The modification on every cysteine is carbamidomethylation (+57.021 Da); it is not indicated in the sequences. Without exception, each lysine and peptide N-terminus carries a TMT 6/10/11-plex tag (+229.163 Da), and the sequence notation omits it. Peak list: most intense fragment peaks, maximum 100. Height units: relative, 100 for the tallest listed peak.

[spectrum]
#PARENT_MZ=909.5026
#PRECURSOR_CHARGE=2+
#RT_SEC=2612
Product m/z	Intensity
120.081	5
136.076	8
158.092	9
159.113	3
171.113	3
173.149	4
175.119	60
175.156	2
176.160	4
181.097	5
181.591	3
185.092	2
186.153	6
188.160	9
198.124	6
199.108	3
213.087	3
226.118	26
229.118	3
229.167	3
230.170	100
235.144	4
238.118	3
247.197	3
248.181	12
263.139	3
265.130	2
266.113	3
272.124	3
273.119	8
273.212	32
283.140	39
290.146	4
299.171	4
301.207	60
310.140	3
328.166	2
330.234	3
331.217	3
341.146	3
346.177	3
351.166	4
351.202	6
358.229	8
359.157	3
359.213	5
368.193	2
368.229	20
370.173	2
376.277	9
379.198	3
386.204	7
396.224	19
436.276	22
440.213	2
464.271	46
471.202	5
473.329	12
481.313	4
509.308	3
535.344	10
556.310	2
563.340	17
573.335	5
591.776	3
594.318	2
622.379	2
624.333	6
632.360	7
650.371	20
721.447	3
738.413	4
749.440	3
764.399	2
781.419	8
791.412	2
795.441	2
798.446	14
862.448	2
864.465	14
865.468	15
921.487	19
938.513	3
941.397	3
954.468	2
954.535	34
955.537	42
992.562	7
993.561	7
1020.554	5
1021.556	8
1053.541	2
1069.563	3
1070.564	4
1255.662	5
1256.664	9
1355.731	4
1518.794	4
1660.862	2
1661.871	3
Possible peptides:
  AYVSVDGVPQGILDR	confident, 99%
PTMs: only the fixed ones | Calculated monoisotopic mass: 1816.9886 Da | Precursor error: +1.1 ppm | Intensity explained: 71% | Backbone bonds with an ion: 11 of 14 | From protein: Beta-galactosidase (Glb1, A6I3N5) | Organism: Rattus norvegicus
Ions assigned: 175.119 is y1 | 290.146 is y2 | 573.335 is y5 | 798.446 is y7 | 954.535 is y9 | 1069.563 is y10 | 1255.662 is y12 | 301.207 is b1 | 464.271 is b2 | 563.340 is b3 | 650.371 is b4 | 749.440 is b5 | 864.465 is b6 | 921.487 is b7 | 1020.554 is b8 | 158.092 is y1-NH3 | 273.119 is y2-NH3 | 386.204 is y3-NH3 | 556.310 is y5-NH3 | 781.419 is y7-NH3 | 632.360 is b4-H2O | 273.212 is a1 | 436.276 is a2 | 535.344 is a3 | 622.379 is a4 | 721.447 is a5 | 992.562 is a8 | 171.113 is GI internal | 198.124 is PQ-CO internal | 226.118 is PQ internal | 229.118 is LD internal | 235.144 is YV-CO internal | 263.139 is YV internal | 272.124 is VDG internal | 283.140 is PQG internal | 299.171 is QGI internal | 359.157 is SVDG internal | 396.224 is PQGI internal | 509.308 is PQGIL internal | 624.333 is PQGILD internal | 136.076 is imm. Y | 230.170 is intact tag | 865.468 is b6 isotope | 993.561 is a8 isotope

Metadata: The biological material was derived from Rattus norvegicus. The digestion used trypsin. How were the spectra acquired? On Orbitrap Fusion, using HCD.